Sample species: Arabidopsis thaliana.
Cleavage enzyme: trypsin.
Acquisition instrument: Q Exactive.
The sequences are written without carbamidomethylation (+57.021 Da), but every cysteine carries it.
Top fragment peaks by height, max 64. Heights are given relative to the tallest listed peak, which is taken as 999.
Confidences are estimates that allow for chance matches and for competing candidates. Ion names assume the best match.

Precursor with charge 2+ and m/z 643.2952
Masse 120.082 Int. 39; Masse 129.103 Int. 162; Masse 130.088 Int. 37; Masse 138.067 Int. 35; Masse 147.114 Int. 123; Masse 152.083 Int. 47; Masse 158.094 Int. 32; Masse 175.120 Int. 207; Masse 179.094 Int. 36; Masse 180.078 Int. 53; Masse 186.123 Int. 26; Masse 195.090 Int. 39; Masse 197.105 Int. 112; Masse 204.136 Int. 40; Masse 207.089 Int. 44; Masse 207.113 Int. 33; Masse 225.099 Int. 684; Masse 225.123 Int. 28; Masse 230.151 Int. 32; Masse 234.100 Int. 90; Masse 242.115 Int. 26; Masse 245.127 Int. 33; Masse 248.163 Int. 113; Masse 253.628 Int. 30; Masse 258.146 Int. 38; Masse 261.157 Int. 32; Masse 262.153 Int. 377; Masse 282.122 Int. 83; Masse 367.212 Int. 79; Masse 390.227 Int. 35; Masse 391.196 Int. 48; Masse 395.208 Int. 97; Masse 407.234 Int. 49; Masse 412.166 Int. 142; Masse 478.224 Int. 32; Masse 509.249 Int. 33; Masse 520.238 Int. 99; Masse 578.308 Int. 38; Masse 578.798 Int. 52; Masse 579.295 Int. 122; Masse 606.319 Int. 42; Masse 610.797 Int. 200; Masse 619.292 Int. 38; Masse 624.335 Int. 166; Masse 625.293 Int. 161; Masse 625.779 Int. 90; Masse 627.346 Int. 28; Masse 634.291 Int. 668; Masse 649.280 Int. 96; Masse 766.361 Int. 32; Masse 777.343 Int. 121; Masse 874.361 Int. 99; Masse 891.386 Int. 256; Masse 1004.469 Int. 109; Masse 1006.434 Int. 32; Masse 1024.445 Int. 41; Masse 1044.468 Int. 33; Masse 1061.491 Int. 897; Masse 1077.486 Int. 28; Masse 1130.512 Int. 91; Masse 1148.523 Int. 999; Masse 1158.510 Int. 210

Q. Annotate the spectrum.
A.
y1: 175.120
y2: 262.153
y3: 391.196
y4: 520.238
y5: 649.280
y6: 777.343
y7: 891.386
y8: 1004.469
y9: 1061.491
y10: 1148.523
b2: 225.099
b3: 282.122
b4: 395.208
b5: 509.249
b7: 766.361
b9: 1024.445
y1-NH3: 158.094
y2-NH3: 245.127
y7-NH3: 874.361
y9-NH3: 1044.468
y10-H2O: 1130.512
b2-H2O: 207.089
b6-H2O: 619.292
b9-H2O: 1006.434
a2: 197.105
a4: 367.212
p-H2O++: 634.291
int. SGL: 258.146

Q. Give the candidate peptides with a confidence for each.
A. HSGLNQEEESR
Conf.: very strong